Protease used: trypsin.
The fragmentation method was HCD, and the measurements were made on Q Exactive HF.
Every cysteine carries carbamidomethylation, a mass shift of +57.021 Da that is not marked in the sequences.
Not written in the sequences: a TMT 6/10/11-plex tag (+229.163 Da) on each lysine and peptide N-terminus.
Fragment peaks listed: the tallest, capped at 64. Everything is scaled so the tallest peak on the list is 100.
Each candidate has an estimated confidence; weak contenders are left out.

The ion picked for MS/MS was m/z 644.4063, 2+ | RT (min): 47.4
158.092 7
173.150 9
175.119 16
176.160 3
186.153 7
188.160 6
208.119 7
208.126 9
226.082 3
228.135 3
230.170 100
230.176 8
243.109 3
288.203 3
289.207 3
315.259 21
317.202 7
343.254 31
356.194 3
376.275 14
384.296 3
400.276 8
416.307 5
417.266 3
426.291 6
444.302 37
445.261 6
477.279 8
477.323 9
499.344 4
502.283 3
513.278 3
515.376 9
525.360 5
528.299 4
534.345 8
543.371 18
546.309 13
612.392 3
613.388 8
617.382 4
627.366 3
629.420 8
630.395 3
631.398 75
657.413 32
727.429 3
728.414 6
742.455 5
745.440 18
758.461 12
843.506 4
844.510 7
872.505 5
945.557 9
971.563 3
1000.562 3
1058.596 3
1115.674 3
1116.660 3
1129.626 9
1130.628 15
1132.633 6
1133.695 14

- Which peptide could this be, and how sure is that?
  LTVNPGTK (prob. 0.99)

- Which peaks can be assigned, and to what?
  230.17 whole tag, 315.26 a1, 343.25 b1, 376.28 y1, 416.31 a2, 426.29 b2-H2O, 444.30 b2, 477.32 y2, 515.38 a3, 525.36 b3-H2O, 534.35 y3, 543.37 b3, 613.39 y4-H2O, 629.42 a4, 631.40 y4, 657.41 b4, 727.43 y5-H2O, 728.41 y5-NH3, 745.44 y5, 844.51 y6, 945.56 y7
Likely also present: SQTVLNQLR [z=2] - 175.12 y1, 288.20 y2, 445.26 b2, 546.31 b3, 742.46 y6, 758.46 b5, 843.51 y7, 872.51 b6, 971.56 y8, 1000.56 b7